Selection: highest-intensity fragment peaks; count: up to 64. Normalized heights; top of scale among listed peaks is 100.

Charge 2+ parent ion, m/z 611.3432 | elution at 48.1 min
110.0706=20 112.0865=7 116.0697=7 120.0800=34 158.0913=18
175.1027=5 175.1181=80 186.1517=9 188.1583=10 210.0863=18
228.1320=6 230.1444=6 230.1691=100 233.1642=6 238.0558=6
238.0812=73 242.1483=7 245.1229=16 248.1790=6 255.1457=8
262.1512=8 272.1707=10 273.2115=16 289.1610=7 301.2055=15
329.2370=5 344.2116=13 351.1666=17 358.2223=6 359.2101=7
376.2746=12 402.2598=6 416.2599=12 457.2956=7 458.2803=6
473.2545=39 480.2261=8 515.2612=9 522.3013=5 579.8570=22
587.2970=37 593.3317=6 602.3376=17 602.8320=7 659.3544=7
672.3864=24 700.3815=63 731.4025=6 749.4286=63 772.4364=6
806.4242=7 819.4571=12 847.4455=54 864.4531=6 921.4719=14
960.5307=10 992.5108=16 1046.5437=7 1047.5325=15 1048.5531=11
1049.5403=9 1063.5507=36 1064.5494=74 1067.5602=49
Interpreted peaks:
* 175.1181 = y1 +R
* 262.1512 = y2 +S
* 522.3013 = y4 +FI
* 749.4286 = y7 +GGI
* 864.4531 = y8 +D
* 921.4719 = y9 +G
* 301.2055 = b1 +[TMT6plex]-A
* 358.2223 = b2 +G
* 473.2545 = b3 +D
* 587.2970 = b5 +GG
* 700.3815 = b6 +I
* 847.4455 = b7 +F
* 960.5307 = b8 +I
* 158.0913 = y1-17
* 245.1229 = y2-17
* 273.2115 = a1
* 672.3864 = a6
* 819.4571 = a7
* 602.3376 = parent-18^2+
* 602.8320 = parent-17^2+
* 228.1320 = internal GGI
* 112.0865 = imm. R-17
* 120.0800 = imm. F
* 230.1691 = intact tag
Best match: [TMT6plex]-AGDGGIFISR
Confidence: near certain, 99%
Modified residues: a TMT 6/10/11-plex tag on the N-terminus
Protein match: Protein scribble homolog (Scrib, Q80U72)
Taxon: Mus musculus
Neutral mass: 1220.672 Da

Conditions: The study covers Homo sapiens and Mus musculus. Sample conditions: method: TMT isobaric labelling, high pH reversed-phase fractionation, nanoLC-MS/MS DDA; fraction: fraction 10. enzyme=trypsin. Fragmentation: HCD.